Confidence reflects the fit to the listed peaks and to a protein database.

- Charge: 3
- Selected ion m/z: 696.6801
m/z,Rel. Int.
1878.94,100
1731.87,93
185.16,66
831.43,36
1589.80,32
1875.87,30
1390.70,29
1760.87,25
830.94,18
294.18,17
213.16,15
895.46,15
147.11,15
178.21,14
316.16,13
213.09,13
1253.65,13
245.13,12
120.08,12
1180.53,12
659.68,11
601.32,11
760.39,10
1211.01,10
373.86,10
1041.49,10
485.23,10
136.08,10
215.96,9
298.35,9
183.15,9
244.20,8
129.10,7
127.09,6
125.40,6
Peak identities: 147.11 is y1 +K, 294.18 is y2 +F, 1041.49 is y8, 1253.65 is y10 +LV, 1390.70 is y11 +H, 1760.87 is y15, 1875.87 is y16 +D, 213.16 is b2 +VL, 129.10 is y1-H2O, 185.16 is a2, 120.08 is imm(F), 136.08 is imm(Y)
Candidate sequences:
1. VLDSPDAHLVYELNP(ox)DFK (0.35)

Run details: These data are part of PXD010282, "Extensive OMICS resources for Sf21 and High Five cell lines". Species in the dataset: Spodoptera frugiperda and Trichoplusia ni. Experimental condition: strain: High Five; material: cells; extract: tryptic peptides, high pH reversed-phase prefractionated; method: MaxQuant Andromeda peak list, HCD FTMS. Peptides were generated by digestion with trypsin. The peak lists were processed by MaxQuant, which moves fragments of known charge to their 1+ m/z.